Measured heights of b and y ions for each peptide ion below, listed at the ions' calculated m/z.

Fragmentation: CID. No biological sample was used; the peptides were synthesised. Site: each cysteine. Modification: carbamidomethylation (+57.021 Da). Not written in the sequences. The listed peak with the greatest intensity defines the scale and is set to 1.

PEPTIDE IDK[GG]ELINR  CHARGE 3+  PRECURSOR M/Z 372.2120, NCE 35
713.383 0.190 = b5
644.373 0.020 = y5
600.299 0.150 = b4
515.330 0.200 = y4
501.272 0.450 = y7²⁺
471.256 0.080 = b3
470.759 0.020 = b7²⁺
443.759 0.840 = y6²⁺
413.737 0.200 = b6²⁺
402.246 1.000 = y3
357.195 0.720 = b5²⁺
322.690 0.040 = y5²⁺
300.653 0.230 = b4²⁺
289.162 0.670 = y2
258.169 0.220 = y4²⁺
236.132 0.030 = b3²⁺
229.118 0.130 = b2
201.627 0.140 = y3²⁺
175.119 0.060 = y1

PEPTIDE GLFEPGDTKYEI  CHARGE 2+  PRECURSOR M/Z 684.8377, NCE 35
1237.573 0.070 = b11
1198.563 0.010 = y10
1108.531 0.080 = b10
1051.494 0.080 = y9
945.468 0.050 = b9
922.452 1.000 = y8
825.399 0.040 = y7
817.373 0.020 = b8
768.377 0.010 = y6
716.325 0.030 = b7
653.350 0.060 = y5
619.290 0.490 = b11²⁺
601.298 0.030 = b6
599.785 0.110 = y10²⁺
554.769 0.030 = b10²⁺
552.303 0.030 = y4
544.277 0.010 = b5
526.251 0.020 = y9²⁺
461.729 0.090 = y8²⁺
447.224 0.240 = b4
424.208 0.020 = y3
384.692 0.020 = y6²⁺
318.181 0.110 = b3
261.145 0.020 = y2

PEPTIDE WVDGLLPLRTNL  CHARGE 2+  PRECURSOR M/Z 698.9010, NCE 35
1210.715 0.010 = y11
1151.657 0.030 = b10
1111.647 0.260 = y10
1050.609 0.060 = b9
996.620 0.070 = y9
939.599 0.050 = y8
894.508 0.030 = b8
826.515 0.460 = y7
781.424 0.020 = b7
713.430 1.000 = y6
684.372 0.390 = b6
633.354 0.070 = b11²⁺
616.378 0.030 = y5
605.861 0.010 = y11²⁺
576.332 0.020 = b10²⁺
571.287 0.160 = b5
556.327 0.010 = y10²⁺
525.808 0.010 = b9²⁺
503.294 0.070 = y4
470.303 0.030 = y8²⁺
401.182 0.040 = b3
357.219 0.010 = y6²⁺
347.193 0.020 = y3
286.155 0.060 = b2

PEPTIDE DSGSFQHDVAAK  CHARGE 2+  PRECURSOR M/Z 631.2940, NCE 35
1115.475 0.130 = b11
1059.522 0.020 = y10
1044.438 0.080 = b10
1002.500 0.040 = y9
973.401 0.080 = b9
915.468 0.090 = y8
874.333 0.120 = b8
768.400 0.100 = y7
759.306 0.050 = b7
640.341 0.110 = y6
622.247 1.000 = b6
573.781 0.620 = y11²⁺
558.241 0.050 = b11²⁺
530.265 0.270 = y10²⁺
522.723 0.020 = b10²⁺
503.282 0.130 = y5
501.754 0.110 = y9²⁺
494.188 0.060 = b5
487.204 0.010 = b9²⁺
458.238 0.090 = y8²⁺
388.255 0.150 = y4
384.704 0.010 = y7²⁺
347.120 0.030 = b4
289.187 0.060 = y3
260.088 0.010 = b3
218.150 0.030 = y2

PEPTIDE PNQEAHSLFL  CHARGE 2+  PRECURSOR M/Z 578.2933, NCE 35
1058.526 0.082 = y9
1024.485 0.184 = b9
944.484 0.245 = y8
877.416 0.959 = b8
816.425 0.122 = y7
764.332 0.286 = b7
687.382 0.224 = y6
677.300 0.490 = b6
616.345 0.265 = y5
540.241 0.612 = b5
529.767 0.224 = y9²⁺
512.746 1.000 = b9²⁺
479.286 0.163 = y4
472.745 0.326 = y8²⁺
469.204 0.245 = b4
439.212 0.633 = b8²⁺
408.716 0.041 = y7²⁺
392.254 0.061 = y3
382.670 0.204 = b7²⁺
344.195 0.020 = y6²⁺
340.162 0.204 = b3
339.154 0.122 = b6²⁺
279.170 0.612 = y2
212.103 0.102 = b2

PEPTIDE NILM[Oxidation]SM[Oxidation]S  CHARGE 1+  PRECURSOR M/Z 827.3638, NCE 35
722.321 0.459 = b6
713.321 0.141 = y6
600.237 1.000 = y5
575.286 0.141 = b5
488.254 0.365 = b4
487.153 0.424 = y4
341.218 0.094 = b3
340.117 0.141 = y3
253.085 0.024 = y2

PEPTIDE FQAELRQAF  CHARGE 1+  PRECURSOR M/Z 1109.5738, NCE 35
962.505 0.710 = y8
944.495 0.380 = b8
873.458 0.200 = b7
834.447 0.100 = y7
763.410 0.050 = y6
745.399 0.600 = b6
634.367 1.000 = y5
589.298 0.060 = b5
521.283 0.070 = y4
476.214 0.060 = b4
365.182 0.010 = y3
347.171 0.040 = b3